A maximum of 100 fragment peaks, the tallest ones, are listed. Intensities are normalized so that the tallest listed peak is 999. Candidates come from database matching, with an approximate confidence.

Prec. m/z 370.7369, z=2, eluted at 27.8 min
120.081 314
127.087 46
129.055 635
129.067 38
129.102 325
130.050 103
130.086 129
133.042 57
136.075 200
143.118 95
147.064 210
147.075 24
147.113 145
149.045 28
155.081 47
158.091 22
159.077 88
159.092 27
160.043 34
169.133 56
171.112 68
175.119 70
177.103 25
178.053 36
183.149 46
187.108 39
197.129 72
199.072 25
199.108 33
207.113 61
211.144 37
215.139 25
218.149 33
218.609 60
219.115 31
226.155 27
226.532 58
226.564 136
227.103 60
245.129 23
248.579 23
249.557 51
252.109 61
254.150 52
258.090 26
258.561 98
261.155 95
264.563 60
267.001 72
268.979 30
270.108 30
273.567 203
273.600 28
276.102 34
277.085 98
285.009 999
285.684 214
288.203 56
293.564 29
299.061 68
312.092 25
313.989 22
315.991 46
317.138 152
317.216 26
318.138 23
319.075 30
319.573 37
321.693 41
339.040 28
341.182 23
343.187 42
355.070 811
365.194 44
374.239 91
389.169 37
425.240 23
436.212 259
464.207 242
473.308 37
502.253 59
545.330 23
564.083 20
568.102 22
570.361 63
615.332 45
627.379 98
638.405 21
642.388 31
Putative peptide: LGPVINK (90%)
Modified residues: none
Chemical formula: C34H61N9O9
Mass error: +0.0 ppm
Share of listed intensity explained: 16%
Backbone bonds with an ion: 6 of 6
Protein's organism: Fervidobacterium pennivorans
Residues whose order the peaks leave open: none
Fragment ions:
129.102,y1-H2O
130.086,y1-NH3
143.118,a2
147.113,y1
171.112,b2
261.155,y2
285.684,y5 2+
374.239,y3
473.308,y4
570.361,y5
627.379,y6

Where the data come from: Material from Fervidobacterium pennivorans DSM 9078 was analysed. Proteins were extracted by bead-beating, briefly run into SDS-PAGE as a single band, alkylated and digested with trypsin. Peptides were analysed on an Orbitrap Exploris 480 in data-dependent mode and quantified by spectral counting. Sample conditions: strain: DSM 9078; genome: CP003260. Digestion enzyme: trypsin. Source instrument: Orbitrap Exploris 480.